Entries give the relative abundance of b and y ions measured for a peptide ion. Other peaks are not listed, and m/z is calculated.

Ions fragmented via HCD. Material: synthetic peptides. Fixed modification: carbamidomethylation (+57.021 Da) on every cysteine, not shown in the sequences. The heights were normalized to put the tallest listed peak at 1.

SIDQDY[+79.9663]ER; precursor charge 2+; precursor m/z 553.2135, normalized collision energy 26
- MZ 175.119 INT 0.030 [y1]
- MZ 201.123 INT 0.310 [b2]
- MZ 304.162 INT 0.020 [y2]
- MZ 316.150 INT 0.100 [b3]
- MZ 395.642 INT 0.030 [y5²⁺]
- MZ 444.209 INT 0.010 [b4]
- MZ 453.155 INT 0.180 [y6²⁺]
- MZ 509.698 INT 0.050 [y7²⁺]
- MZ 547.191 INT 0.090 [y3]
- MZ 559.236 INT 0.010 [b5]
- MZ 662.218 INT 0.240 [y4]
- MZ 790.277 INT 0.060 [y5]
- MZ 905.304 INT 1.000 [y6]

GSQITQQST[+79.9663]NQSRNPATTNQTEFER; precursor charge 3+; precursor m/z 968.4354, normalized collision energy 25
- MZ 175.119 INT 0.050 [y1]
- MZ 273.119 INT 0.250 [b3]
- MZ 304.162 INT 0.030 [y2]
- MZ 386.203 INT 0.230 [b4]
- MZ 451.230 INT 0.100 [y3]
- MZ 487.251 INT 0.170 [b5]
- MZ 580.273 INT 0.070 [y4]
- MZ 615.310 INT 0.120 [b6]
- MZ 647.307 INT 0.240 [y11²⁺]
- MZ 681.320 INT 0.140 [y5]
- MZ 704.329 INT 0.030 [y12²⁺]
- MZ 743.368 INT 0.180 [b7]
- MZ 748.828 INT 0.050 [b13²⁺]
- MZ 782.379 INT 0.100 [y13²⁺]
- MZ 805.850 INT 0.190 [b14²⁺]
- MZ 809.379 INT 0.070 [y6]
- MZ 825.895 INT 0.140 [y14²⁺]
- MZ 830.400 INT 0.050 [b8]
- MZ 854.376 INT 0.030 [b15²⁺]
- MZ 889.895 INT 0.170 [b16²⁺]
- MZ 923.422 INT 0.180 [y7]
- MZ 940.418 INT 0.110 [b17²⁺]
- MZ 946.946 INT 0.060 [y16²⁺]
- MZ 990.942 INT 0.050 [b18²⁺]
- MZ 1024.469 INT 0.240 [y8]
- MZ 1037.453 INT 0.150 [y17²⁺]
- MZ 1080.969 INT 0.520 [y18²⁺]
- MZ 1111.993 INT 0.070 [b20²⁺]
- MZ 1125.517 INT 0.230 [y9]
- MZ 1144.998 INT 0.270 [y19²⁺]
- MZ 1162.517 INT 0.040 [b21²⁺]
- MZ 1196.554 INT 0.050 [y10]
- MZ 1209.027 INT 0.190 [y20²⁺]
- MZ 1227.038 INT 0.050 [b22²⁺]
- MZ 1259.551 INT 1.000 [y21²⁺]
- MZ 1293.607 INT 0.130 [y11]
- MZ 1316.093 INT 0.230 [y22²⁺]
- MZ 1610.692 INT 0.050 [b14]

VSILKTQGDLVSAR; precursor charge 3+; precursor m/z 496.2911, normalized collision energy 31
- MZ 175.119 INT 0.070 [y1]
- MZ 187.108 INT 0.240 [b2]
- MZ 246.156 INT 0.040 [y2]
- MZ 300.192 INT 0.020 [b3]
- MZ 333.188 INT 0.340 [y3]
- MZ 432.257 INT 0.300 [y4]
- MZ 537.799 INT 0.620 [y10²⁺]
- MZ 545.341 INT 0.250 [y5]
- MZ 594.341 INT 0.480 [y11²⁺]
- MZ 650.883 INT 0.250 [y12²⁺]
- MZ 660.367 INT 0.080 [y6]
- MZ 694.399 INT 0.700 [y13²⁺]
- MZ 717.389 INT 0.320 [y7]
- MZ 845.448 INT 0.340 [y8]
- MZ 942.525 INT 0.080 [b9]
- MZ 946.495 INT 1.000 [y9]
- MZ 1055.609 INT 0.030 [b10]
- MZ 1074.590 INT 0.190 [y10]
- MZ 1187.674 INT 0.060 [y11]

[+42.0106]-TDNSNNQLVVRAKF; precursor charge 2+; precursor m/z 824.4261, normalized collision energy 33
- MZ 294.181 INT 0.130 [y2]
- MZ 373.135 INT 0.220 [b3]
- MZ 460.167 INT 0.420 [b4]
- MZ 521.319 INT 0.870 [y4]
- MZ 620.388 INT 0.920 [y5]
- MZ 638.362 INT 0.100 [y11²⁺]
- MZ 688.253 INT 0.160 [b6]
- MZ 719.456 INT 1.000 [y6]
- MZ 816.312 INT 0.360 [b7]
- MZ 832.540 INT 0.810 [y7]
- MZ 929.396 INT 0.130 [b8]
- MZ 960.599 INT 0.590 [y8]
- MZ 1074.642 INT 0.590 [y9]
- MZ 1188.685 INT 0.300 [y10]
- MZ 1275.717 INT 0.190 [y11]
- MZ 1283.634 INT 0.150 [b11]

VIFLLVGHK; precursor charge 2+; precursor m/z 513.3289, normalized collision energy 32
- MZ 147.113 INT 0.050 [y1]
- MZ 213.160 INT 0.420 [b2]
- MZ 284.172 INT 0.090 [y2]
- MZ 333.719 INT 0.010 [y6²⁺]
- MZ 341.193 INT 0.190 [y3]
- MZ 360.228 INT 0.140 [b3]
- MZ 407.253 INT 0.170 [y7²⁺]
- MZ 440.262 INT 0.200 [y4]
- MZ 463.795 INT 0.060 [y8²⁺]
- MZ 473.312 INT 0.050 [b4]
- MZ 553.346 INT 0.340 [y5]
- MZ 666.430 INT 0.290 [y6]
- MZ 813.498 INT 1.000 [y7]
- MZ 926.582 INT 0.080 [y8]

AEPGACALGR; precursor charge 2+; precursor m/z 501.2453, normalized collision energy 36
- MZ 175.119 INT 0.060 [y1]
- MZ 201.087 INT 0.120 [b2]
- MZ 232.140 INT 0.070 [y2]
- MZ 288.650 INT 0.030 [y5²⁺]
- MZ 345.224 INT 0.080 [y3]
- MZ 401.205 INT 0.810 [y8²⁺]
- MZ 416.262 INT 0.180 [y4]
- MZ 576.292 INT 0.290 [y5]
- MZ 647.329 INT 0.310 [y6]
- MZ 704.351 INT 1.000 [y7]
- MZ 801.404 INT 0.590 [y8]

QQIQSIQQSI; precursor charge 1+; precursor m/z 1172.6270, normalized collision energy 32
- MZ 132.102 INT 0.032 [y1]
- MZ 219.134 INT 0.160 [y2]
- MZ 257.124 INT 1.000 [b2]
- MZ 347.193 INT 0.106 [y3]
- MZ 370.208 INT 0.925 [b3]
- MZ 475.251 INT 0.170 [y4]
- MZ 498.267 INT 0.287 [b4]
- MZ 585.299 INT 0.426 [b5]
- MZ 588.335 INT 0.032 [y5]
- MZ 675.367 INT 0.032 [y6]
- MZ 698.383 INT 0.213 [b6]
- MZ 803.426 INT 0.085 [y7]
- MZ 826.442 INT 0.106 [b7]
- MZ 916.510 INT 0.032 [y8]
- MZ 954.500 INT 0.053 [b8]
- MZ 1041.532 INT 0.032 [b9]

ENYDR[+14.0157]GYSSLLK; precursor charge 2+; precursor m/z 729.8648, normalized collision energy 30
- MZ 147.113 INT 0.740 [y1]
- MZ 244.093 INT 0.060 [b2]
- MZ 260.197 INT 0.580 [y2]
- MZ 373.281 INT 0.100 [y3]
- MZ 469.277 INT 0.210 [y8²⁺]
- MZ 500.212 INT 0.040 [b8²⁺]
- MZ 543.728 INT 0.100 [b9²⁺]
- MZ 547.345 INT 0.040 [y5]
- MZ 665.344 INT 0.180 [y11²⁺]
- MZ 692.300 INT 0.040 [b5]
- MZ 767.430 INT 0.050 [y7]
- MZ 912.385 INT 0.040 [b7]
- MZ 937.547 INT 0.050 [y8]
- MZ 999.417 INT 0.130 [b8]
- MZ 1086.449 INT 0.440 [b9]
- MZ 1199.533 INT 1.000 [b10]
- MZ 1312.617 INT 0.730 [b11]

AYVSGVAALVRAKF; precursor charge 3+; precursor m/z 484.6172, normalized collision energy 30
- MZ 166.086 INT 0.928 [y1]
- MZ 235.108 INT 1.000 [b2]
- MZ 294.181 INT 0.196 [y2]
- MZ 334.176 INT 0.072 [b3]
- MZ 402.758 INT 0.062 [y7²⁺]
- MZ 421.208 INT 0.052 [b4]
- MZ 438.277 INT 0.278 [y8²⁺]
- MZ 487.811 INT 0.072 [y9²⁺]
- MZ 516.322 INT 0.330 [y10²⁺]
- MZ 521.319 INT 0.165 [y4]
- MZ 559.838 INT 0.855 [y11²⁺]
- MZ 609.372 INT 0.516 [y12²⁺]
- MZ 620.388 INT 0.320 [y5]
- MZ 733.472 INT 0.381 [y6]
- MZ 804.509 INT 0.567 [y7]
- MZ 832.456 INT 0.062 [b9]
- MZ 875.546 INT 0.907 [y8]
- MZ 931.525 INT 0.144 [b10]
- MZ 1031.636 INT 0.124 [y10]
- MZ 1118.668 INT 0.093 [y11]